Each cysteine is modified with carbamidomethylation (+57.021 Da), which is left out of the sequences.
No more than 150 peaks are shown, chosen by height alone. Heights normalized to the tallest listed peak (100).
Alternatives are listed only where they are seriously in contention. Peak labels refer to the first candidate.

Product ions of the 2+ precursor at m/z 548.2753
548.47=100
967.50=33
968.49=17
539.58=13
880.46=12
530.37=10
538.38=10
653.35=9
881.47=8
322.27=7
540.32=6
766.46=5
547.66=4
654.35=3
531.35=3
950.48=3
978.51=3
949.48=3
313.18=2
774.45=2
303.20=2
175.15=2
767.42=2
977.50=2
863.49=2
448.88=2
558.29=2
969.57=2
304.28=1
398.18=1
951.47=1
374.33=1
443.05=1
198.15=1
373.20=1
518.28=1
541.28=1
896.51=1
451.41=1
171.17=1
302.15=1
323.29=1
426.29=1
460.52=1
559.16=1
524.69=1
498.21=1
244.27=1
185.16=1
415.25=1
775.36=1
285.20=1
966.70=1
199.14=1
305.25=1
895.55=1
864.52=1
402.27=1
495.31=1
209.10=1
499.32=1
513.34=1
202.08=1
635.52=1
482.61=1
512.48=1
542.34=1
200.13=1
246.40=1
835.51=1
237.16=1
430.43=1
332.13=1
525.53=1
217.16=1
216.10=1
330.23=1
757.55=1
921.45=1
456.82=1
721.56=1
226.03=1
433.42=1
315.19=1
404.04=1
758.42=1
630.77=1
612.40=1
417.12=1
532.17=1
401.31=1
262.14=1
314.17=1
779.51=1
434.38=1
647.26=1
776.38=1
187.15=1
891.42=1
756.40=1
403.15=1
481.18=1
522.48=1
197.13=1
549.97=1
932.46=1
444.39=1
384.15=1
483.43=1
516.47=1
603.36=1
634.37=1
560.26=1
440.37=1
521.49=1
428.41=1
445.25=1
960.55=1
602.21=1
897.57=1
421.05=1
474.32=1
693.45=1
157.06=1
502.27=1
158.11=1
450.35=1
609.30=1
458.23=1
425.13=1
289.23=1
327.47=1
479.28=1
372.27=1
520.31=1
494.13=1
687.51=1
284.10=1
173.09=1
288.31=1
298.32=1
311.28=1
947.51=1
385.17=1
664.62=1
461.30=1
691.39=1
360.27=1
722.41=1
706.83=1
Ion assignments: 175.15: y1; 322.27: y2; 538.38: y4; 653.35: y5; 766.46: y6; 880.46: y7; 967.50: y8; 216.10: b2; 330.23: b3; 558.29: b5; 774.45: b7; 921.45: b8; 863.49: y7-NH3; 949.48: y8-H2O; 950.48: y8-NH3; 198.15: b2-H2O; 313.18: b3-NH3; 426.29: b4-NH3; 540.32: b5-H2O; 302.15: a3; 530.37: a5; 539.58: parent-H2O++; 541.28: b5-H2O isotope; 654.35: y5 isotope; 767.42: y6 isotope; 775.36: b7 isotope; 864.52: y7-NH3 isotope; 881.47: y7 isotope; 951.47: y8-NH3 isotope; 968.49: y8 isotope
Call: KSNLDSEFR (secure)
Mods: none; Chemical formula: C46H74N14O17; Theoretical neutral mass: 1094.5356 Da; Error: +0.4 ppm; Intensity explained: 45%; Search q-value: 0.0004; Order not shown by the fragments: S6-E7

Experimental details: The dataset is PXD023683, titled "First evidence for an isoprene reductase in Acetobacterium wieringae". The sample: organism: enrichment culture (Acetobacterium wieringae and Comamonas sp.); material: cells; medium: H2/bicarbonate minimal medium; treatment: isoprene; time: 10 days. Enzyme used for proteolysis: trypsin. MS/MS on Orbitrap Fusion Lumos, fragmentation by HCD. Low-resolution MS/MS; allow 0.5 m/z on fragment masses.